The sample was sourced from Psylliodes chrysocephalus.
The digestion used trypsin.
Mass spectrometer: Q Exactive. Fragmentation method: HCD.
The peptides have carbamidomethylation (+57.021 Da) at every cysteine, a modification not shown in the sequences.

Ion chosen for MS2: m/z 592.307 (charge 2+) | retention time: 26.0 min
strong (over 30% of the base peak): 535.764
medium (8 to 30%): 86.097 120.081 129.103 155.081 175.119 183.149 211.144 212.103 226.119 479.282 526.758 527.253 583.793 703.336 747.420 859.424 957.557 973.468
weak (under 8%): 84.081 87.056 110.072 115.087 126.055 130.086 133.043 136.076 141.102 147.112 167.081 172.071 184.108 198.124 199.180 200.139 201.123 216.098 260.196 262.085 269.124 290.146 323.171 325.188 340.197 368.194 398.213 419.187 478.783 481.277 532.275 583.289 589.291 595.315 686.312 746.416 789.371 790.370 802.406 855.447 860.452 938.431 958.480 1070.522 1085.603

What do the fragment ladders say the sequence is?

From precursor m/z 592.307 and charge 2+, the neutral mass comes to 1182.599 Da.

y ladder as read from the C-terminus, with water plus a proton (19.018) as the base:
y1 175.119: +156.101 = R
y2 290.146: +115.027 = D
y3 419.187: +129.041 = E
y4 532.275: +113.088 = L/I
y5 589.291: +57.016 = G
y6 703.336: +114.045 = N
y7 802.406: +99.070 = V
y8 859.424: +57.018 = G
y9 973.468: +114.044 = N
y10 1070.522: +97.054 = P
From: last y ion; to: whole peptide (MH+); difference: 113.08 = L/I

b series, read from the N-terminus, beginning at a proton (1.007):
b2 211.144: +210.137 = maybe L/I + P; order not shown
b3 325.188: +114.044 = N
b? 481.277: +156.089 = maybe R, or G + V; order not shown
b? 595.315: +114.038 = N

matched_peptide = IPNGVNGLEDR; calculated_mass = 1182.599 Da. Note that the steps do not separate L from I.

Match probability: 99%
Fragment matches:
86.10 → imm L/I
87.06 → imm N
172.07 → NG internal
175.12 → y_1
183.15 → a_2
184.11 → PN-CO internal
211.14 → b_2
212.10 → PN internal
269.12 → PNG internal
290.15 → y_2
325.19 → b_3
368.19 → PNGV internal
419.19 → y_3
481.28 → b_5
526.76 → y_10-H2O²⁺
527.25 → y_10-NH3²⁺
532.28 → y_4
535.76 → y_10²⁺
583.79 → parent-NH3²⁺
589.29 → y_5
595.32 → b_6
686.31 → y_6-NH3
703.34 → y_6
747.42 → b_8-H2O
802.41 → y_7
859.42 → y_8
973.47 → y_9
1070.52 → y_10